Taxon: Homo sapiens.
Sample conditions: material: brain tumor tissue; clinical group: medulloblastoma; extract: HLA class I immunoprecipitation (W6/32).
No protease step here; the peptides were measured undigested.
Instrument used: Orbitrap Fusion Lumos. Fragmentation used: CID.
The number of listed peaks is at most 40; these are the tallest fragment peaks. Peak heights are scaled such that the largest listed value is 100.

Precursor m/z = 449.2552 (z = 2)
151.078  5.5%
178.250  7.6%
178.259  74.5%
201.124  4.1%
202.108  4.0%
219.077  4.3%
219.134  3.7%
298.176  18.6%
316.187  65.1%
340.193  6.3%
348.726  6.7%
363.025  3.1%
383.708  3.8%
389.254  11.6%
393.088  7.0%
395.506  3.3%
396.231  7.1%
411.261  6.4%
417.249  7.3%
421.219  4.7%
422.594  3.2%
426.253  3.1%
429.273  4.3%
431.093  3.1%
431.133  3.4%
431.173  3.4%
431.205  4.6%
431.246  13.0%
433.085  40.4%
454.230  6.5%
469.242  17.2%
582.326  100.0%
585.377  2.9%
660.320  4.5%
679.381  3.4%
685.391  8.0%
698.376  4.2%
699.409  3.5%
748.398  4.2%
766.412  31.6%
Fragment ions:
* 219.134 = y2
* 316.187 = y3
* 429.273 = y4
* 698.376 = y7
* 469.242 = b5
* 582.326 = b6
* 679.381 = b7
* 340.193 = b7 2+
* 766.412 = b8
* 383.708 = b8 2+
* 201.124 = y2-H2O
* 298.176 = y3-H2O
* 411.261 = y4-H2O
* 748.398 = b8-H2O
Assignment: KAGPDLPSL
Est. probability: 98%
Also possible: -
Molecular formula: C40H68N10O13
Theoretical neutral mass: 896.4967 Da
Error: -1.0 ppm
Matched intensity: 53%
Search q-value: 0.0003
Protein match: Cdc42 effector protein 4 (CDC42EP4, Q9H3Q1)
Position in protein: 268-276